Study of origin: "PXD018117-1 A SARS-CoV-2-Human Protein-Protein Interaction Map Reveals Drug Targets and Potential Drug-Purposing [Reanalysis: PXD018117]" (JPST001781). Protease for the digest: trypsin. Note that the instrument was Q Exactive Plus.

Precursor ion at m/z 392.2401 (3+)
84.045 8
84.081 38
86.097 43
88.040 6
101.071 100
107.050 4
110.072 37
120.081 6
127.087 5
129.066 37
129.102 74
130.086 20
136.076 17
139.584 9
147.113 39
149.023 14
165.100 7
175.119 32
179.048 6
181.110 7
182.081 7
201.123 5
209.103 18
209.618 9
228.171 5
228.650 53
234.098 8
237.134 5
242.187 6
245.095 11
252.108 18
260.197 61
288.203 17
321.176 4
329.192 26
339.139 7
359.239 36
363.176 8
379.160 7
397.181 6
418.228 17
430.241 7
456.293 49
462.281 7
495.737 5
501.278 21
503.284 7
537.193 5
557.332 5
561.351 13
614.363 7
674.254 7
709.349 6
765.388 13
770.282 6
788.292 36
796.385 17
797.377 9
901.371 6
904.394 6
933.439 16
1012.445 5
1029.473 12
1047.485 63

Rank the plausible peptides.
KPHVVIATPGR (confidence 0.99)

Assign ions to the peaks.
{"y1": 175.119, "y3": 329.192, "y3^2": 165.100, "y4": 430.241, "y5": 501.278, "y6": 614.363, "b4": 462.281, "b5": 561.351, "immonium K-NH3": 84.081, "immonium L/I": 86.097, "immonium H": 110.072}

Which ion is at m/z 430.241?
At m/z 430.241 the ion is y4, which denotes the last 4 residues (TPGR), charge 1+.

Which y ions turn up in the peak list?
y1, y3, y4, y5 and y6.

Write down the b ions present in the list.
b4 and b5.

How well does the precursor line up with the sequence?
Error +0.2 ppm vs. calculated m/z 392.2400.